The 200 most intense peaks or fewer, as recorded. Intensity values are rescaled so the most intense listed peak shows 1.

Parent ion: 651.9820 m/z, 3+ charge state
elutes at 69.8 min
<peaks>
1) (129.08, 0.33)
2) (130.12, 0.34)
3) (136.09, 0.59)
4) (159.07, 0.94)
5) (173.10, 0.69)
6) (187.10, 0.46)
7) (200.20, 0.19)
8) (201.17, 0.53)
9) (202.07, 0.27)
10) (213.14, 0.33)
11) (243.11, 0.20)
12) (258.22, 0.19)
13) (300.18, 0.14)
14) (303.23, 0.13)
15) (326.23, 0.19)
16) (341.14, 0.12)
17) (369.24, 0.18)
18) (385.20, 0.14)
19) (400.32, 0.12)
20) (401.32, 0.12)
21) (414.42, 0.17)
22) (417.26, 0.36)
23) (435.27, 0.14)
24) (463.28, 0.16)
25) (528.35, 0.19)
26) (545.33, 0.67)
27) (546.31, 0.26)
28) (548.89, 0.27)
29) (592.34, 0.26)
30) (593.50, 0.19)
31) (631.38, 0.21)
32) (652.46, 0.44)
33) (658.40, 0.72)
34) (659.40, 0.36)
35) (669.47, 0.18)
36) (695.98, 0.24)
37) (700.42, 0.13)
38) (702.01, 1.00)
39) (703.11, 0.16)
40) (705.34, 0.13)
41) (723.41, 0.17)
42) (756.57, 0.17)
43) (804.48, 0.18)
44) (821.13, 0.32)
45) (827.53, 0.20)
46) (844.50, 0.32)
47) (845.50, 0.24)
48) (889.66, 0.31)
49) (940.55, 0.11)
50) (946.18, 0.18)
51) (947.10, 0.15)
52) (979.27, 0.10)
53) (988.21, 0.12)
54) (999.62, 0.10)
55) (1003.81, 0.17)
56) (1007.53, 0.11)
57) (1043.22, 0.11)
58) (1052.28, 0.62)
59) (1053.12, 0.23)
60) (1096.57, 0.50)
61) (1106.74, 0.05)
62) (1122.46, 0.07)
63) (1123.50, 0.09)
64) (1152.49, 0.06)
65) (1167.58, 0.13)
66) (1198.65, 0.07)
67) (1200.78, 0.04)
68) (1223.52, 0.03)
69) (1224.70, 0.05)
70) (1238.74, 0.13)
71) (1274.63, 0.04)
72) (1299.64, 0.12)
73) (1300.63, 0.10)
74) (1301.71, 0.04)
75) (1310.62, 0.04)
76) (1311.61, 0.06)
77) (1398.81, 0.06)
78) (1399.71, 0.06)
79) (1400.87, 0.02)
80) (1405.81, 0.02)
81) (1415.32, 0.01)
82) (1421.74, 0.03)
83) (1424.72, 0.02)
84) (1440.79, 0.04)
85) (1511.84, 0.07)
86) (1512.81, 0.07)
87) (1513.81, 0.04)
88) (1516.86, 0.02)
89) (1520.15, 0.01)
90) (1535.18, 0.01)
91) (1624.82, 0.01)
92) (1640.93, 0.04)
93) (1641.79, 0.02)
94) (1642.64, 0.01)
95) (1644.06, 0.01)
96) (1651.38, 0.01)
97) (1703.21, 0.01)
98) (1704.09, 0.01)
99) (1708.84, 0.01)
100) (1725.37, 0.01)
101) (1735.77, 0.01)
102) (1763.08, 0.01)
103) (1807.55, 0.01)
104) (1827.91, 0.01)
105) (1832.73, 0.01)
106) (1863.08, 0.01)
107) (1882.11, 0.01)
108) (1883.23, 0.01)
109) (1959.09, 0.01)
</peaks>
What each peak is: 303.23 = y2 +QR, 417.26 = y3 +N, 545.33 = y4 +Q, 658.40 = y5 +L, 844.50 = y6 +W, 1007.53 = y7 +Y, 1122.46 = y8 +D, 1223.52 = y9 +T, 1310.62 = y10 +S, 258.22 = b5++, 705.34 = b12++, 400.32 = y3-NH3, 528.35 = y4-NH3, 827.53 = y6-NH3, 1421.74 = y11-H2O, 385.20 = b4-NH3, 136.09 = imm Y, 159.07 = imm W, 546.31 = y4 isotope, 659.40 = y5 isotope
Interpretation: SNSLLESTDYWLQNQR
Match confidence: high, 99%
Modified residues: none
Formula: C84H128N24O30
Explained intensity: 30%
Backbone bonds with an ion: 10 of 15
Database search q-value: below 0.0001
Taxon: Mus musculus

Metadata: The sample was taken from Mus musculus. Experimental condition: strain: Swiss; material: brain synaptic membrane fraction; time: postnatal day 15; extract: immunoprecipitation, on-bead tryptic digest. Protease: trypsin. Run on Orbitrap Fusion Lumos, fragmented with HCD. Low-resolution MS/MS; allow 0.5 m/z on fragment masses.